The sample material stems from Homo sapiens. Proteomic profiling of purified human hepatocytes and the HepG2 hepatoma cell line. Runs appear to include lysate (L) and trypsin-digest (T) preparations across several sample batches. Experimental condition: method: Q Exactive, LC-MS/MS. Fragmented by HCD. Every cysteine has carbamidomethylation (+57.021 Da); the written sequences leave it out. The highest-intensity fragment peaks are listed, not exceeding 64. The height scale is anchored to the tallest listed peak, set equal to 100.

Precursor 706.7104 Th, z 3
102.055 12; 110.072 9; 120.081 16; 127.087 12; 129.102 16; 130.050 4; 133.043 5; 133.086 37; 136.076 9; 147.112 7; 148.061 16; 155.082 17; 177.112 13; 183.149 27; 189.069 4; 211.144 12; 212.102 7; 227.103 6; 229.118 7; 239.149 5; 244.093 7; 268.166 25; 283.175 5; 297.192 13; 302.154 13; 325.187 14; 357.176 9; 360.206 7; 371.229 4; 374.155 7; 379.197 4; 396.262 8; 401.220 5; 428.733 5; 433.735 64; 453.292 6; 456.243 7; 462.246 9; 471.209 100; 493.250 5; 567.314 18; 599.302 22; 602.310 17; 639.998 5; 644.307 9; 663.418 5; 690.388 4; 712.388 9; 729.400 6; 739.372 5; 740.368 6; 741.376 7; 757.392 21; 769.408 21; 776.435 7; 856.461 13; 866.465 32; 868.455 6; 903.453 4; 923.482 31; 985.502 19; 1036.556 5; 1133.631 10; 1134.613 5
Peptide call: MGLVDQLVEPLGPGLKPPEE (confidence 99%)
PTMs: none
Elemental formula: C95H156N22O30S
Calculated mass: 2117.1078 Da
Error: +0.7 ppm
Bonds covered: 15 of 19
Taxon: Homo sapiens
Neutral mass: 2117.109 Da
Interpreted peaks: {"y(4)": 471.209, "y(8)++": 433.735, "y(8)": 866.465, "y(9)": 923.482, "int. PL-CO": 183.149, "int. PLG": 268.166, "y(5)": 599.302, "y(7)": 769.408, "b(7)": 757.392, "b(9)": 985.502, "y(11)++": 567.314, "int. GP": 155.082, "y(1)": 148.061, "int. LGPG": 325.187, "b(8)": 856.461, "b(3)": 302.154, "int. PL": 211.144, "int. GP-CO": 127.087, "imm. E": 102.055, "b(6)": 644.307, "int. DQL": 357.176, "y(6)": 712.388, "y(9)++": 462.246, "int. PGLK": 396.262, "int. LVDQ": 456.243, "int. VE": 229.118, "int. GPG": 212.102, "y(3)": 374.155, "int. DQ": 244.093, "y(14)-NH3++": 729.400, "b(7)-NH3": 740.368, "int. EP": 227.103, "b(4)": 401.220, "y(1)-H2O": 130.050, "b(2)": 189.069}